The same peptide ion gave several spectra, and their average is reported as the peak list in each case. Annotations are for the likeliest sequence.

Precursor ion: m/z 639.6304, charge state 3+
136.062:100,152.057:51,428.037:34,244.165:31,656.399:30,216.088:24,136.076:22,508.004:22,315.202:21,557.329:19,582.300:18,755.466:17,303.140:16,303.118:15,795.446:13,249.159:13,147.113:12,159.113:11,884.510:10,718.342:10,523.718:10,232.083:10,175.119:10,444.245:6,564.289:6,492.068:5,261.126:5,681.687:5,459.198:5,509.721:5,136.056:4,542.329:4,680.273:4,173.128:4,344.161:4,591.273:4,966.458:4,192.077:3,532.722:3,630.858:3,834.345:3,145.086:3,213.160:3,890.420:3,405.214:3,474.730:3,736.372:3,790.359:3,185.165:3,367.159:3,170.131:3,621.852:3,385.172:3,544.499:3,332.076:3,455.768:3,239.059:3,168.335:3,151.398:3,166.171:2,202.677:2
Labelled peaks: [(147.113, "y1 +K"), (244.165, "y2 +P"), (315.202, "y3 +A"), (444.245, "y4 +E"), (557.329, "y5 +L"), (656.399, "y6 +V"), (755.466, "y7 +V"), (884.510, "y8 +E"), (680.273, "b6-H3PO4"), (834.345, "b8-H3PO4"), (532.722, "b10-H3PO4 2+"), (385.172, "PGTE internal")]
Top candidate: S(+79.97)VSRST(+79.97)PGTEVVLEAPK, probability 35%; alternatively SVSRS(+79.97)T(+79.97)PGTEVVLEAPK, probability 20%; alternatively SVS(+79.97)RST(+79.97)PGTEVVLEAPK, probability 20%; alternatively S(+79.97)VSRS(+79.97)TPGTEVVLEAPK, probability 10%
Protein match: Uncharacterized protein YegL (yegL, P76396)
Protein positions: 198-214
Organism: Escherichia coli

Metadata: The biological material was derived from Escherichia coli. The technique used to fragment the peptides was HCD.